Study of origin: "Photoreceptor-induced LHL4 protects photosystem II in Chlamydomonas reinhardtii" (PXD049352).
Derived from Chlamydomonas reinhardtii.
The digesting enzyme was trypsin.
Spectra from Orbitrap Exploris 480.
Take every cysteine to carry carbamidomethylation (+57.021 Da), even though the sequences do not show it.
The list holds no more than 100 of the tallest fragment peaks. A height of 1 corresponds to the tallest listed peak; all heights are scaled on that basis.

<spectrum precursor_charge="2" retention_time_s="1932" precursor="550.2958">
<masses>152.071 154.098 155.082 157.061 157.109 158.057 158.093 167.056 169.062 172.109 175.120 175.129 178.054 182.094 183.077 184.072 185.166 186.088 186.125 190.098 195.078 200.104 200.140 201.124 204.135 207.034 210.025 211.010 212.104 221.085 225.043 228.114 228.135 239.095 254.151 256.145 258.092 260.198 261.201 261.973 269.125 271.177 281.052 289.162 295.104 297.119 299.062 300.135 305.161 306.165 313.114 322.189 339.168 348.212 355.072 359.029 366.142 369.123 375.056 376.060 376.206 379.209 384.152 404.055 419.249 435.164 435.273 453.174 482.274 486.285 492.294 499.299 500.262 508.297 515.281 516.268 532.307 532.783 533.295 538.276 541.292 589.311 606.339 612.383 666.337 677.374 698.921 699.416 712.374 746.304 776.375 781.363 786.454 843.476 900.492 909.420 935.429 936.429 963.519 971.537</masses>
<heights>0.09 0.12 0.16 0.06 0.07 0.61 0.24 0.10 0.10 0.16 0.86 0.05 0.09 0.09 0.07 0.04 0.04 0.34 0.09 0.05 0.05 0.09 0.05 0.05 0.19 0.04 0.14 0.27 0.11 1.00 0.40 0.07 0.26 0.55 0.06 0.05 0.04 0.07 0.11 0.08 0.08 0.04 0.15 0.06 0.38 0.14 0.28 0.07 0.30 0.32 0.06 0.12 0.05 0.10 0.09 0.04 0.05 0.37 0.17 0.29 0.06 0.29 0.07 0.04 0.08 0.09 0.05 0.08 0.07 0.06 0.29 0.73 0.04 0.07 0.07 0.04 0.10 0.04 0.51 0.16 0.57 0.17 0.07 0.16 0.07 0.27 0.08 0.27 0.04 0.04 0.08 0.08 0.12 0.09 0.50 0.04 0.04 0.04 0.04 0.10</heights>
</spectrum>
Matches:
#1 QAGGSSLPINR	0.99
Modified residues: none | Calculated mass: 1098.5782 Da | Precursor error: -1.0 ppm | Intensity explained: 30% | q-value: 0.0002 | Organism: Chlamydomonas reinhardtii | Neutral mass: 1098.577 Da | Residues the ladder does not order: P8-I9
Labelled peaks: [(157.109, "y1-H2O"), (158.093, "y1-NH3"), (172.109, "a2"), (175.120, "y1"), (182.094, "b2-H2O"), (183.077, "b2-NH3"), (186.088, "internal-AGG"), (200.104, "b2"), (289.162, "y2"), (297.119, "b4-NH3"), (384.152, "b5-NH3"), (482.274, "y4-NH3"), (499.299, "y4"), (541.292, "precursor-H2O^2"), (612.383, "y5"), (699.416, "y6"), (786.454, "y7"), (843.476, "y8"), (900.492, "y9"), (971.537, "y10")]